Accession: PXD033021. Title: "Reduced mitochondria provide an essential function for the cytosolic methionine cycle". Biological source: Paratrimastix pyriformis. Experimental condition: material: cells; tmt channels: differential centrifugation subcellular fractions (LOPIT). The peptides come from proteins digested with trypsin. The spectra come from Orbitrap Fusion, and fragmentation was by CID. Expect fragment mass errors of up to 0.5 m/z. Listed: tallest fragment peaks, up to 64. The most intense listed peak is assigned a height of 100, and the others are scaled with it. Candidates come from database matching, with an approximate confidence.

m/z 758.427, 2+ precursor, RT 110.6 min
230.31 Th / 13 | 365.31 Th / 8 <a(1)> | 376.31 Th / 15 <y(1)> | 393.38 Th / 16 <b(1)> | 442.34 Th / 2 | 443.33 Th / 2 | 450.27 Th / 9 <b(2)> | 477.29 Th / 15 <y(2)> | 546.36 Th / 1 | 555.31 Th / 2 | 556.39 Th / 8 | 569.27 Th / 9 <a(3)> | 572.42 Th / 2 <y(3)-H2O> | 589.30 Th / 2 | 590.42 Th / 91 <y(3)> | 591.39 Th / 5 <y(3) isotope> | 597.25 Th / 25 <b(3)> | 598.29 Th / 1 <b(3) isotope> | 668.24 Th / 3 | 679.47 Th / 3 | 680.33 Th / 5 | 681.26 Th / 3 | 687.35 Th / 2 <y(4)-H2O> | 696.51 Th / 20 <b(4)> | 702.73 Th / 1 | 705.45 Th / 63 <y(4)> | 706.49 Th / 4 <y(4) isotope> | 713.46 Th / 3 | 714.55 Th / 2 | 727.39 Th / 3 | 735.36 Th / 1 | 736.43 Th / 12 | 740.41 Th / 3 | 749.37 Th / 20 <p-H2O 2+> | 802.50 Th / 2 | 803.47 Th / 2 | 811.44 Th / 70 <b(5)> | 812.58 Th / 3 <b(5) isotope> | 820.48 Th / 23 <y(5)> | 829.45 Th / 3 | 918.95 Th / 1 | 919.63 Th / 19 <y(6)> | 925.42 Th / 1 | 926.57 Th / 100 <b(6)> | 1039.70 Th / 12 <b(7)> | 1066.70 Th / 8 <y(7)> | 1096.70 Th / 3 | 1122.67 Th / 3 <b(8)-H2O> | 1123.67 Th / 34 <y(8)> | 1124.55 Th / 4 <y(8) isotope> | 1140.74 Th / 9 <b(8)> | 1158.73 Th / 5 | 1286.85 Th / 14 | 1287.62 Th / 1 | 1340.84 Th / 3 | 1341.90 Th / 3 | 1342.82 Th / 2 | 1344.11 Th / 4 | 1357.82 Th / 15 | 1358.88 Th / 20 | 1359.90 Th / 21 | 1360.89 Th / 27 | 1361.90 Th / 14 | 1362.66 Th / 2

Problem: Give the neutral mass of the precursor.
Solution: Take the m/z, subtract 1.00728, multiply what remains by 2, and you get 1514.839 Da.

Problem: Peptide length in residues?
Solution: Residue count: 9.

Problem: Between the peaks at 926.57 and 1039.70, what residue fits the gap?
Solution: The match is leucine or isoleucine (L/I): gap 113.13, residue mass 113.08.

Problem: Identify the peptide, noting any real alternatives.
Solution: (+229.16)-YGFVDDLTK(+229.16)
Estimated probability: 99%

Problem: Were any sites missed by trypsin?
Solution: There are none.

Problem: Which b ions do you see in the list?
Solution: b1, b2, b3, b4, b5, b6, b7 and b8.

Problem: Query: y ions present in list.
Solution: y1, y2, y3, y4, y5, y6, y7 and y8.